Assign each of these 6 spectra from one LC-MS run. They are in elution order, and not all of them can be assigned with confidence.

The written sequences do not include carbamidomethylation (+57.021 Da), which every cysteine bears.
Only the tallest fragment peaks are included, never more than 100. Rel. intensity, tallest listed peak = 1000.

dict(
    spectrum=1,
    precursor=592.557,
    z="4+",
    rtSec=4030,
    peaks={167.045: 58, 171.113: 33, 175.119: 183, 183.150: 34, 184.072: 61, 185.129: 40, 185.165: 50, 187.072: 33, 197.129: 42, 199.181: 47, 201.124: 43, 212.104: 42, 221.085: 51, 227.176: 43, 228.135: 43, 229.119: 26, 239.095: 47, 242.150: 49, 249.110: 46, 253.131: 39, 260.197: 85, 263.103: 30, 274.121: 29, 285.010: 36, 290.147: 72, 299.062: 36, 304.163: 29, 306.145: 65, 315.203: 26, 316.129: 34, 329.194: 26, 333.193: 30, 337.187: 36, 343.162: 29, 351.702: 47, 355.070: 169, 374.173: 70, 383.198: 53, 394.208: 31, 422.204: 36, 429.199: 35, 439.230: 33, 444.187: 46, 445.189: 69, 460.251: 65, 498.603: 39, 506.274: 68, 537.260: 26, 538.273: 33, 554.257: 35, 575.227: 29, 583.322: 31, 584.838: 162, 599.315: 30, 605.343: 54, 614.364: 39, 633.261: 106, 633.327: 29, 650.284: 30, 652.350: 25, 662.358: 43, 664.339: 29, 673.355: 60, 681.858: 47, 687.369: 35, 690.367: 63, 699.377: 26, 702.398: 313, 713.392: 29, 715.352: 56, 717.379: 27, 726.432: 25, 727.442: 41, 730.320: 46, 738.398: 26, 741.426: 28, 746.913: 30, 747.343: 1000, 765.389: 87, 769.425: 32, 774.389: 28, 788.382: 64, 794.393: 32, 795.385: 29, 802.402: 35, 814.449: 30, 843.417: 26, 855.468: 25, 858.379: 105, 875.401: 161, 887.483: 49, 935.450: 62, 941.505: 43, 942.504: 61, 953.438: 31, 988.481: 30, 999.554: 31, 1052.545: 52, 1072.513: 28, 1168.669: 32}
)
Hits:
* GPNGLDLNKLKNDIQPW(+31.99)QER 0.40
Measured neutral mass: 2366.199 Da
Fragment matches: y5 = 747.343, y1 = 175.119, y6 = 875.401, y4-17 = 633.261, y6-17 = 858.379, y5^2 = 374.173, b13^2 = 690.367, b13-17^2 = 681.858, int QPW(+31.99) = 444.187, y5-17 = 730.320, b5-17 = 422.204, b6 = 554.257, y6-18^2 = 429.199, b5 = 439.230, y4 = 650.284, b14^2 = 746.913, y7 = 988.481, int DLN = 343.162, y2 = 304.163, b14-17^2 = 738.398

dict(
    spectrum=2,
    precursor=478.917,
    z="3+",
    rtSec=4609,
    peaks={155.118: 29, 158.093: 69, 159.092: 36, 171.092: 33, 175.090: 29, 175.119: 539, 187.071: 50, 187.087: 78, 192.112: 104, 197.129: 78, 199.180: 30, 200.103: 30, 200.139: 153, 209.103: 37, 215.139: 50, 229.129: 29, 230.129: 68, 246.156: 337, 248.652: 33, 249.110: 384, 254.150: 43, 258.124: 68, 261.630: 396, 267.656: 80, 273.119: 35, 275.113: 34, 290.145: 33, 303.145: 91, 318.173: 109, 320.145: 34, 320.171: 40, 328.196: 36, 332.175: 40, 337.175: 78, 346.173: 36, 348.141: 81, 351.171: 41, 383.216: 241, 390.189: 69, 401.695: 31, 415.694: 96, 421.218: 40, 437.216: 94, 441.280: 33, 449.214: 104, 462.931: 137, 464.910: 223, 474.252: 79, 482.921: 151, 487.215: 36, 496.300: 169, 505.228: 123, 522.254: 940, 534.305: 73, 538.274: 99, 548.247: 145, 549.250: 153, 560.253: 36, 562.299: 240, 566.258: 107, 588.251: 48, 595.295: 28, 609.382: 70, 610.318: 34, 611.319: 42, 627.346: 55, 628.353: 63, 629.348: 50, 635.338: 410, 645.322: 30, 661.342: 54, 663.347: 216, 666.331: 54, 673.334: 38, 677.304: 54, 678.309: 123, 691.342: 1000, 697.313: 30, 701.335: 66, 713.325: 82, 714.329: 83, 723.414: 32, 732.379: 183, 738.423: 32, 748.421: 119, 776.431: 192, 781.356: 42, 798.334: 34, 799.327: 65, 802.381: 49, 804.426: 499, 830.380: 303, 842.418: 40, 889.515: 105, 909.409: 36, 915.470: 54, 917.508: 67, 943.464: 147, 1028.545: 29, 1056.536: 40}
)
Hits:
* KAQLGEIFE(-18.01)FDR 0.30
Measured neutral mass: 1433.729 Da
Fragment matches: y1 = 175.119, b2 = 200.139, y4 = 548.247, y3 = 437.216, y1-17 = 158.093, b6 = 627.346, y5-18 = 677.304, b3 = 328.196, y2-17 = 273.119, b6-17 = 610.318, y2 = 290.145, b4 = 441.280, b7-17 = 723.414, y11-17^2 = 645.322

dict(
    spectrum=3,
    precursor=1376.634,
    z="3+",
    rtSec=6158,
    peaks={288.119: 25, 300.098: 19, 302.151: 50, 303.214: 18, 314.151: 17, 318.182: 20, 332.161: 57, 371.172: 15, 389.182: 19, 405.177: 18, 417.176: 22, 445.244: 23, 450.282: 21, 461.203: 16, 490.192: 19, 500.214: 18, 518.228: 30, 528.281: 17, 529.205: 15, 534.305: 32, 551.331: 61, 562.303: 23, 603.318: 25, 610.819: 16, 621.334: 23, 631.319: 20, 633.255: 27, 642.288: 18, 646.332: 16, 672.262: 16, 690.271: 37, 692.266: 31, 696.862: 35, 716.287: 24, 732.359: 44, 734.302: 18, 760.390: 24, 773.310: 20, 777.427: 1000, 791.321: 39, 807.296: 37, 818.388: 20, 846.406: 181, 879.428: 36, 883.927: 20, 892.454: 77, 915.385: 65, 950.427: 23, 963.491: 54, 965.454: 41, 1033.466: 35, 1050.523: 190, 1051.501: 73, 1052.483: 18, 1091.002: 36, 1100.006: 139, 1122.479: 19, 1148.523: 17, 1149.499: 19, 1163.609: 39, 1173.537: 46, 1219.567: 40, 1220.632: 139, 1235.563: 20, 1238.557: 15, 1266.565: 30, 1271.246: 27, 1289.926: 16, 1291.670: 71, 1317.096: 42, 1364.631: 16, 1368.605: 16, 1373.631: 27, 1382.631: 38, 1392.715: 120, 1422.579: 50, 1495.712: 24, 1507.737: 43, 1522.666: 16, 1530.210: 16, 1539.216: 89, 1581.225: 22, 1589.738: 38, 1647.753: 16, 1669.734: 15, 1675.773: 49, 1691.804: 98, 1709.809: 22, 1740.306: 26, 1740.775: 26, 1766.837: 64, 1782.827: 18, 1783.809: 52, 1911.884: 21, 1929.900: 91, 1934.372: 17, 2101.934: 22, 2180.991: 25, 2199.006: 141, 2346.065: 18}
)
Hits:
* FLGPFSEGDTPAYLTGEFPGDYGW(+15.99)DTAGLSADPETFKR 0.90
Measured neutral mass: 4126.880 Da
Fragment matches: y6 = 777.427, y9 = 1050.523, y15-18^2 = 846.406, b21 = 2199.006, y11 = 1220.632, y20^2 = 1100.006, y13 = 1392.715, y15-18 = 1691.804, b18 = 1929.900, y28^2 = 1539.216, y7 = 892.454, y12 = 1291.670, y16 = 1766.837, y4 = 551.331, int PFS = 332.161, y8 = 963.491, y33^2 = 1783.809, int GPF = 302.151, y31^2 = 1675.773, y21^2 = 1173.537, y14 = 1507.737, y24^2 = 1317.096, y17^2 = 965.454, b12 = 1219.567, y10 = 1163.609, b13 = 1382.631, y29^2 = 1589.738, y20-18^2 = 1091.002, y13^2 = 696.862, b10-18 = 1033.466, y4-17 = 534.305, int PGDYGW(+15.99) = 692.266, y23^2 = 1266.565, int PFSEG = 518.228, int PFSEGD = 633.255, y25^2 = 1373.631, int TGE = 288.119, b21-18 = 2180.991, int PETFK = 603.318, b14 = 1495.712, b9 = 950.427, int PAYL = 445.244, b5 = 562.303, y29-17^2 = 1581.225, y15 = 1709.809, y19 = 2101.934, int FPGD = 417.176, y3 = 450.282, b18-18 = 1911.884, y16^2 = 883.927, b6-18 = 631.319, b3 = 318.182, int GPFS = 389.182, int W(+15.99)DTA = 490.192, y2 = 303.214, b17 = 1782.827, y21 = 2346.065, y36^2 = 1934.372, int PFS-18 = 314.151, b11 = 1148.523, y28-18^2 = 1530.210, y12^2 = 646.332, int PFSE = 461.203, b13-18 = 1364.631, y11^2 = 610.819, y36^3 = 1289.926

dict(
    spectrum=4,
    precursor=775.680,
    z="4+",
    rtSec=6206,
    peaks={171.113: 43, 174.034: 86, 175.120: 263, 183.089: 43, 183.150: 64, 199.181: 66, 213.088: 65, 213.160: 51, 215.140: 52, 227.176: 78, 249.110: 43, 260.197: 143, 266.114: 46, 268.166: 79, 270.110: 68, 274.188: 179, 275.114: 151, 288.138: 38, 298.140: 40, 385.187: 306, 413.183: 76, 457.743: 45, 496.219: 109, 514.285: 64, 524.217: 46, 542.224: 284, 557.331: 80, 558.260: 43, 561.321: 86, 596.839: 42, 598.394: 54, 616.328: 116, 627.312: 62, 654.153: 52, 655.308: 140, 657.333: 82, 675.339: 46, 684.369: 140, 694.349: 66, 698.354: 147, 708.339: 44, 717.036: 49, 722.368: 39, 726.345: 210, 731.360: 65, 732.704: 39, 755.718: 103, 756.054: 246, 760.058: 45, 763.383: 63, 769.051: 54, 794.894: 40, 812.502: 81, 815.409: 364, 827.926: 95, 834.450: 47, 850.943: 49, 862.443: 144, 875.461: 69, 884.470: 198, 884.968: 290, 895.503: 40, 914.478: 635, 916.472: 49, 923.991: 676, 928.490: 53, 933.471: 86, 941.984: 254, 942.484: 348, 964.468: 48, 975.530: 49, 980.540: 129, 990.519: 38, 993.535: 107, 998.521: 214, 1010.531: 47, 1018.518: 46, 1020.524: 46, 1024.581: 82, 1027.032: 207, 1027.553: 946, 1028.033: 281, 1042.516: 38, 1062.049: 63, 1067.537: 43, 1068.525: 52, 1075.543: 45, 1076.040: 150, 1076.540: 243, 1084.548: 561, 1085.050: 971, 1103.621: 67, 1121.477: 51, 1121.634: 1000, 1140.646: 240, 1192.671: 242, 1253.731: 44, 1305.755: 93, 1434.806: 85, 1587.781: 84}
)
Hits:
* KGDLNVGMVLILPE(-18.01)GFELAPPDRVPAEIK 0.70
* KGDLNVGMVLILPEGFE(-18.01)LAPPDRVPAEIK 0.15
Measured neutral mass: 3098.691 Da
Fragment matches (top candidate): y10 = 1121.634, b10 = 1027.553, y17^2 = 923.991, b9 = 914.478, b8 = 815.409, int PE(-18.01)GFE = 542.224, y11 = 1192.671, b11 = 1140.646, y2 = 260.197, b7 = 684.369, int PE(-18.01)GFEL = 655.308, y18^2 = 980.540, y17^3 = 616.328, y12 = 1305.755, y10^2 = 561.321, y13 = 1434.806, y9 = 1024.581, y7 = 812.502, y5 = 557.331, int VPA = 268.166, int PE(-18.01)GF = 413.183, y16^2 = 875.461, y10-18 = 1103.621, b10^2 = 514.285, b10-17 = 1010.531, int PE(-18.01)G = 266.114, b9^2 = 457.743, b12 = 1253.731, y11^2 = 596.839, int PAE = 298.140, int VGM = 288.138

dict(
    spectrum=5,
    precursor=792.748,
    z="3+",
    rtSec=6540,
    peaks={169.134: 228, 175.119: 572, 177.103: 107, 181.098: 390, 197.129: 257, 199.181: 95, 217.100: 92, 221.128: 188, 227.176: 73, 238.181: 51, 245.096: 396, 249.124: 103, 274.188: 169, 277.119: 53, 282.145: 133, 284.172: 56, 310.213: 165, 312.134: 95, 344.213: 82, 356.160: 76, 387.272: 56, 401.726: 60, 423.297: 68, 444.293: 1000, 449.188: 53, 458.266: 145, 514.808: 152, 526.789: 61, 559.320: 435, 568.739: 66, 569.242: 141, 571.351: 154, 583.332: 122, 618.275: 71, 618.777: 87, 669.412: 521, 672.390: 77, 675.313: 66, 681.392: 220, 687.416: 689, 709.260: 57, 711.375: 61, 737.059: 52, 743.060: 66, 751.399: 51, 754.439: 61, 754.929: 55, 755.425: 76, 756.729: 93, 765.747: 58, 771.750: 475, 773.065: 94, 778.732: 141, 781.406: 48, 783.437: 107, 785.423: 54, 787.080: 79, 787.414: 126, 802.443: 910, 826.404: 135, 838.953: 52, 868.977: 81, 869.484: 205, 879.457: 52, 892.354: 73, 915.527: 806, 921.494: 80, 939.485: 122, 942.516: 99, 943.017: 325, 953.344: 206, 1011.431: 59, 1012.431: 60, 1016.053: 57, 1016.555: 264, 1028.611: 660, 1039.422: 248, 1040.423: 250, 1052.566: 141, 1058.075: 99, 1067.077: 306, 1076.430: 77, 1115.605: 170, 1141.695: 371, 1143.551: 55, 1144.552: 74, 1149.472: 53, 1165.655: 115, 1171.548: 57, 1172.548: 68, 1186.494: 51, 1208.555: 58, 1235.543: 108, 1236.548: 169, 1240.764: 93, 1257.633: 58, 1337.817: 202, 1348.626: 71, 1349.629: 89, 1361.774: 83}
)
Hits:
* M(+15.99)PTFFETFPVLLLDKDGIVR + a sodium ion in place of a proton (+21.982 Da) (site open) 0.85
Measured neutral mass: 2375.222 Da
Fragment matches: y4 = 444.293, y7 = 802.443, y8 = 915.527, y6 = 687.416, y9 = 1028.611, y1 = 175.119, y12^2 = 669.412, y5 = 559.320, b2 = 245.096, b2-64 = 181.098, y10 = 1141.695, int PV = 197.129, b8 isotope = 1040.423, b8 = 1039.422, int PV-28 = 169.134, y12 = 1337.817, int TF-28 = 221.128, y2 = 274.188, int PVL = 310.213, y10^2 = 571.351, y9^2 = 514.808, y8^2 = 458.266, b3-64 = 282.145, prec-17^3 isotope = 787.414, b10 = 1235.543, int TF = 249.124, y16^2 = 942.516, int LL-28 = 199.181, y11 = 1240.764, a2 = 217.100, b11 isotope = 1349.629, y6^2 = 344.213, y15^2 = 868.977, prec-17^3 = 787.080, b7 = 892.354, int LL = 227.176, b11 = 1348.626, int PVLL = 423.297, b10-64 isotope = 1172.548, y7^2 = 401.726, a8 isotope = 1012.431, a8 = 1011.431, b10-64 = 1171.548, y17^2 = 1016.053, y3 = 387.272, y7-17 = 785.423

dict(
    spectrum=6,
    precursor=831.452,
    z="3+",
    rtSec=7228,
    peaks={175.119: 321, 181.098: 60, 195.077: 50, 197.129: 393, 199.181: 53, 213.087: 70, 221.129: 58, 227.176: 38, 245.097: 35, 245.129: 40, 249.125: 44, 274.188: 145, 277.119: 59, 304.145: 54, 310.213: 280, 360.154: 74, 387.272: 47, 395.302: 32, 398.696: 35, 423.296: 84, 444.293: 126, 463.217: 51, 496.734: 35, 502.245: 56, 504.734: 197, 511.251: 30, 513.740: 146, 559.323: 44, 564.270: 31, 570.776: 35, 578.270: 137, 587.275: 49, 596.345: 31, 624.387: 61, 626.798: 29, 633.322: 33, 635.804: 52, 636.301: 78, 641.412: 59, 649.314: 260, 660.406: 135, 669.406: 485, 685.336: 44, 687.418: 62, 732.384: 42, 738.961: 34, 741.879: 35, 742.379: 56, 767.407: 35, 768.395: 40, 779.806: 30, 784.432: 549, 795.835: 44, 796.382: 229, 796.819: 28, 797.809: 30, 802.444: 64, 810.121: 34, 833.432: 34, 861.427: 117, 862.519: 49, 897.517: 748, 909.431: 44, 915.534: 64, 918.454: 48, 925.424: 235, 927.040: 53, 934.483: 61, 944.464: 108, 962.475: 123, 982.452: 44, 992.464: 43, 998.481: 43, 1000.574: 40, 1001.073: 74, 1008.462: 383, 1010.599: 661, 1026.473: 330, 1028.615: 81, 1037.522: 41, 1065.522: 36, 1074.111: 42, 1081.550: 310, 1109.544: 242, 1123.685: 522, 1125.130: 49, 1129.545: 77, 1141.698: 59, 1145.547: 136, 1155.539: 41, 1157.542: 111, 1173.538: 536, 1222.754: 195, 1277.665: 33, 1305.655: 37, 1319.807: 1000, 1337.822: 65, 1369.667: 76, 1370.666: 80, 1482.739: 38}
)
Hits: unidentified
Measured neutral mass: 2491.334 Da

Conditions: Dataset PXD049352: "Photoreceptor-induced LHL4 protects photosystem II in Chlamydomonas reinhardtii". The analysed material came from Chlamydomonas reinhardtii. For digestion, trypsin was used. Instrument for these spectra: Orbitrap Exploris 480.